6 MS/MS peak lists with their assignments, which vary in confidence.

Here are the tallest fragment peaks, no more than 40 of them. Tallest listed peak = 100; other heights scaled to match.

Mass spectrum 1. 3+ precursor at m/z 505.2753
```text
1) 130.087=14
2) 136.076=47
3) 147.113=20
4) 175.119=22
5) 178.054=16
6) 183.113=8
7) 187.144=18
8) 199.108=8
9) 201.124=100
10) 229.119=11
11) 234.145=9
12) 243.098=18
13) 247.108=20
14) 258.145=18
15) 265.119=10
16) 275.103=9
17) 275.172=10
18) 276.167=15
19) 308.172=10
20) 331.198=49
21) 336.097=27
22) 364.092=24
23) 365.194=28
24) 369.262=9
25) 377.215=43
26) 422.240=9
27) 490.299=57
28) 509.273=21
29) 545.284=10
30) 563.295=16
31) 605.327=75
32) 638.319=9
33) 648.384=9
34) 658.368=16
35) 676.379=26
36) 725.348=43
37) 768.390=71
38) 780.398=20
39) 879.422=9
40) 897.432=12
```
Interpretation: [Carbamidomethyl]-GIHPTIISESFQK, 60%; or GIH[Carbamidomethyl]PTIISESFQK, 15%
These differ only in where the modification sits.
Annotation for the first candidate:
130.087	y1-NH3+
147.113	y1+
258.145	y2-NH3+
275.172	y2+
365.194	b3+
422.240	y3+
509.273	y4+
545.284	b5-H2O+
563.295	b5+
638.319	y5+
648.384	a6+
658.368	b6-H2O+
676.379	b6+
725.348	y6+

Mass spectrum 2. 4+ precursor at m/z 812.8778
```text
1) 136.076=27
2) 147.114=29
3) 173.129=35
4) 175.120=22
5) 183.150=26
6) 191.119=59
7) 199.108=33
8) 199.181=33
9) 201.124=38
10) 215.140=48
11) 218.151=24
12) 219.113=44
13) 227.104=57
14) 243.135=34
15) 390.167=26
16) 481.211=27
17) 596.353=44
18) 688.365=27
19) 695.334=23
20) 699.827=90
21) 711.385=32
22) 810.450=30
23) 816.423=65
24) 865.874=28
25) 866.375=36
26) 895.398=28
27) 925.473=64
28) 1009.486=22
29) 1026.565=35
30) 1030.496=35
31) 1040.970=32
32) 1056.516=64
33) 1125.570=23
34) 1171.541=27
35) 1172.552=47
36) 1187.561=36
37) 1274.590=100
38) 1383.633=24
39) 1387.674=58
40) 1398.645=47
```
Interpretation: M[Oxidation]MVD[Dehydrated]KDGDVTVTNDGATILSMMDVDHQIAK, 10%; or M[Oxidation]MVDKD[Dehydrated]GDVTVTNDGATILSMMDVDHQIAK, 10%; or M[Oxidation]MVDKDGD[Dehydrated]VTVTNDGATILSMMDVDHQIAK, 10%; or M[Oxidation]MVDKDGDVT[Dehydrated]VTNDGATILSMMDVDHQIAK, 5%
These differ only in where the modification sits.
Annotation for the first candidate:
147.114	y1+
201.124	y2-NH3+
218.151	y2+
596.353	y5+
711.385	y6+
810.450	y7+
865.874	b17-H2O++
866.375	b17-H2O++ 13C
925.473	y8+
1030.496	y19++
1056.516	y9+
1187.561	y10+
1274.590	y11+
1387.674	y12+

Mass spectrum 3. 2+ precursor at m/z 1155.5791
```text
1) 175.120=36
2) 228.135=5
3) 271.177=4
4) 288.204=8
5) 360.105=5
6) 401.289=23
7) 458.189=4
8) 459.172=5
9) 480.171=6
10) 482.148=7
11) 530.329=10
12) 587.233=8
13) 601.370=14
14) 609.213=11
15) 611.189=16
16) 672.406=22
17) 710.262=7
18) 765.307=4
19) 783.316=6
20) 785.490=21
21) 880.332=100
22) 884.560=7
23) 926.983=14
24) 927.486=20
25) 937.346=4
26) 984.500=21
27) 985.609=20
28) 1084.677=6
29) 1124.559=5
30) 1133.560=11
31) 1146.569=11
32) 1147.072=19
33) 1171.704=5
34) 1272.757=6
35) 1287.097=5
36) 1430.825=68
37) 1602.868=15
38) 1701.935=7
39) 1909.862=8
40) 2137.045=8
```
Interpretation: VQDDEVGDGTTSVTVLAAELLR plus a sodium ion in place of a proton (+21.982 Da), site not determined, 90%
Annotation:
175.120	y1+
228.135	b2+
271.177	y2-NH3+
288.204	y2+
401.289	y3+
480.171	b4+
530.329	y4+
601.370	y5+
609.213	b5+
672.406	y6+
765.307	b7+
785.490	y7+
880.332	b8+
884.560	y8+
937.346	b9+
984.500	y19++
985.609	y9+
1084.677	y10+
1146.569	parent-H2O++
1147.072	parent-NH3++
1171.704	y11+
1272.757	y12+
1430.825	y14+
1602.868	y16+
1701.935	y17+
1909.862	b19+

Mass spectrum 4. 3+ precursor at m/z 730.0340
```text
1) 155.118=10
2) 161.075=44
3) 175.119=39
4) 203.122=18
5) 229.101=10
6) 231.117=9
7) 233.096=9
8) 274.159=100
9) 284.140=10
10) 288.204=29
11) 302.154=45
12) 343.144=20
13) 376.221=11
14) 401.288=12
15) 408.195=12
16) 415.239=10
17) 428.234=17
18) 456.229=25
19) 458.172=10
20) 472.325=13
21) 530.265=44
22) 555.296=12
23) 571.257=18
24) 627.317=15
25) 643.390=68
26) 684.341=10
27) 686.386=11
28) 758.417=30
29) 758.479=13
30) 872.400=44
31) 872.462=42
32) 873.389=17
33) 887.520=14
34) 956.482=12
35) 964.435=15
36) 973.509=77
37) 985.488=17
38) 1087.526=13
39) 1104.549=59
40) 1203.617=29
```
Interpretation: [Carbamidomethyl]-MLLDPMGGIVMTNDGNAILR, 40%
Annotation:
161.075	a1+
175.119	y1+
203.122	int. VM-CO
229.101	int. PM
231.117	int. VM
233.096	int. MT
274.159	a2+
284.140	b2-H2O+
288.204	y2+
302.154	b2+
343.144	int. PMGG
401.288	y3+
415.239	b3+
456.229	int. PMGGI
472.325	y4+
530.265	b4+
555.296	int. PMGGIV
627.317	b5+
643.390	y6+
758.417	y7+
872.400	b8+
872.462	y8+
956.482	y9-NH3+
973.509	y9+
985.488	b9+
1087.526	y10-NH3+
1104.549	y10+
1203.617	y11+

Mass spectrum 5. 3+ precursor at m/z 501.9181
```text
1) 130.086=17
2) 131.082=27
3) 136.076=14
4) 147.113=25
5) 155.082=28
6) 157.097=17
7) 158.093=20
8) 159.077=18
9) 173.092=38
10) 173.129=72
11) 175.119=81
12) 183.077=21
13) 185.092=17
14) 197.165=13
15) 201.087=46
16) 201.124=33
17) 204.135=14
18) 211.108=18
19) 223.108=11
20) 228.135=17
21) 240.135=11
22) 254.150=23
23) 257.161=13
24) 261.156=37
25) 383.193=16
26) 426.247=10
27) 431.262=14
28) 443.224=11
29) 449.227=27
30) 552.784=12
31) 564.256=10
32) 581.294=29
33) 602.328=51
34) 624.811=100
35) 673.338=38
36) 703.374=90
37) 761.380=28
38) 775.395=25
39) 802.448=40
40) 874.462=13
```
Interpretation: SAPSGPVR[Methyl]SSSGMGGR, 35%
Annotation:
131.082	a2+
158.093	y1-NH3+
159.077	b2+
175.119	y1+
228.135	a3+
254.150	int. GPV
449.227	y14+++
552.784	y11++
564.256	y6+
581.294	y12++
624.811	y13++
673.338	y14++

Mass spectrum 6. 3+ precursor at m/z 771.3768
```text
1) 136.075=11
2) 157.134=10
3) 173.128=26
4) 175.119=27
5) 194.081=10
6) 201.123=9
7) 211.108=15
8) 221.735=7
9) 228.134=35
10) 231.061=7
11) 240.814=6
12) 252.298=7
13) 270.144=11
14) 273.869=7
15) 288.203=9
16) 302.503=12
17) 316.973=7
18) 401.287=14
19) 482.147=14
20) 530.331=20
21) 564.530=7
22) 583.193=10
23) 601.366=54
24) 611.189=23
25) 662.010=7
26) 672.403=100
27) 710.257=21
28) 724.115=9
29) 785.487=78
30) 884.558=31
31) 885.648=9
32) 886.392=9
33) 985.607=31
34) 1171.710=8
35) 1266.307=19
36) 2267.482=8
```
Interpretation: VQDDEVGDGTTSVTVLAAELLR with an aluminium ion in place of three protons (+23.958 Da) (unlocalised), 90%
Annotation:
173.128	int. VT-CO
175.119	y1+
201.123	int. VT
211.108	b2-NH3+
228.134	b2+
288.203	y2+
401.287	y3+
482.147	b4+
530.331	y4+
583.193	a5+
601.366	y5+
611.189	b5+
672.403	y6+
710.257	b6+
785.487	y7+
884.558	y8+
985.607	y9+
1171.710	y11+

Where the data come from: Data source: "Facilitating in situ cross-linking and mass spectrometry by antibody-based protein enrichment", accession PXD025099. The material is from Homo sapiens. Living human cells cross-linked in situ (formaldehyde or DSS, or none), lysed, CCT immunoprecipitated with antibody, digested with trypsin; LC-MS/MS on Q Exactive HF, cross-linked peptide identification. Proteolytic enzyme: trypsin. Peptides were fragmented with HCD and the spectra were recorded on Q Exactive HF.